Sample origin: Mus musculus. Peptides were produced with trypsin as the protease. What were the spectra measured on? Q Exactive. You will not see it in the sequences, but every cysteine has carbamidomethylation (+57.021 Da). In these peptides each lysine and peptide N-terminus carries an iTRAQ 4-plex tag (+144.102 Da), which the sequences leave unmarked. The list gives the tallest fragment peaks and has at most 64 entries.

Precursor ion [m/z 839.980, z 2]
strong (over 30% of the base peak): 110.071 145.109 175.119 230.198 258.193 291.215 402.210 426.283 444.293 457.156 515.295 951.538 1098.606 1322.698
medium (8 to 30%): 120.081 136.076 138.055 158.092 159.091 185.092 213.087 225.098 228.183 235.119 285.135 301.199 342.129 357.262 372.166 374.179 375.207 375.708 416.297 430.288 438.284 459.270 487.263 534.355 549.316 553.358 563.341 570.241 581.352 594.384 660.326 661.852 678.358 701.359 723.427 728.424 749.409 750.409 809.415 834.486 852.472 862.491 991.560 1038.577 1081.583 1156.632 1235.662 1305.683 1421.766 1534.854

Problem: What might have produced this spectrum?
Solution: LVSHFVEEFKR (secure)

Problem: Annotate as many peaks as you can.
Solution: imm H 110.07 | imm F 120.08 | intact tag 145.11 | y1-NH3 158.09 | y1 175.12 | internal SH 225.10 | a1 230.20 | b1 258.19 | internal HF 285.14 | b2 357.26 | internal SHF 372.17 | a3 416.30 | b3-H2O 426.28 | y2-NH3 430.29 | b3 444.29 | internal EFK 549.32 | a4 553.36 | b4-H2O 563.34 | b4 581.35 | y3 594.38 | y9++ 661.85 | internal EEFK 678.36 | y4 723.43 | b5 728.42 | y5 852.47 | y6 951.54 | y7-NH3 1081.58 | y7 1098.61 | y8 1235.66 | y9 1322.70 | y10 1421.77

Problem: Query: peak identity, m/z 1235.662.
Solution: At m/z 1235.662: y8, corresponding to the last 8 residues (HFVEEFKR), charge 1+.

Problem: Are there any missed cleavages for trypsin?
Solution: 1, C-terminal to K10.

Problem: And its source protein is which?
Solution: Heat shock 70 kDa protein 1-like (Hspa1l, P16627), residues 239 to 249 (not unique: other genes encoding it, 7).